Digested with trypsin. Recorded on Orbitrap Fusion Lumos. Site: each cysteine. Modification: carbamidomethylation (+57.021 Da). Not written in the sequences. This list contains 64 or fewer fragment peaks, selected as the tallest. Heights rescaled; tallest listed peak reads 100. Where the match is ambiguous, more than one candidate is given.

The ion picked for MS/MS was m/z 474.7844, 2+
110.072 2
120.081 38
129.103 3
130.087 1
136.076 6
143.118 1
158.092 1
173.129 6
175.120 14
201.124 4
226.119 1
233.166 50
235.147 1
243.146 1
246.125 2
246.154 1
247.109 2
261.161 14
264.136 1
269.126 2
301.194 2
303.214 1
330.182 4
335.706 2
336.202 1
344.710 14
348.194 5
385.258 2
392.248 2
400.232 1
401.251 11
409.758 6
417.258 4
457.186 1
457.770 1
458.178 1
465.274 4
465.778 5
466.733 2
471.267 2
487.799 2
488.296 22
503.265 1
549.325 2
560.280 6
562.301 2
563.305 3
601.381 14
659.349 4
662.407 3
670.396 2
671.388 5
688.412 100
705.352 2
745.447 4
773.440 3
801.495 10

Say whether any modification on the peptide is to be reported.
No, nothing to report.

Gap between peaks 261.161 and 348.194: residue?
Here the gap is 87.033, a match for serine (S) with its residue mass of 87.032.

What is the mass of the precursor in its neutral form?
947.554 Da, obtained as 2 × (m/z − 1.00728).

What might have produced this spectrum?
FLSLANKR [0.99]

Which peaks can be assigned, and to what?
y1 = 175.12 | y2 = 303.21 | y3 = 417.26 | y4 = 488.30 | y5 = 601.38 | y5^2+ = 301.19 | y6 = 688.41 | y6^2+ = 344.71 | y7 = 801.50 | y7^2+ = 401.25 | b2 = 261.16 | b3 = 348.19 | y1-NH3 = 158.09 | y3-NH3 = 400.23 | y4-NH3 = 471.27 | y6-H2O = 670.40 | y6-NH3 = 671.39 | y6-H2O^2+ = 335.71 | y7-H2O^2+ = 392.25 | b3-H2O = 330.18 | a2 = 233.17 | p-H2O^2+ = 465.78 | internal LS-CO = 173.13 | internal LS = 201.12 | internal NK = 243.15 | Imm-F = 120.08

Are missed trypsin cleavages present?
1, after K7.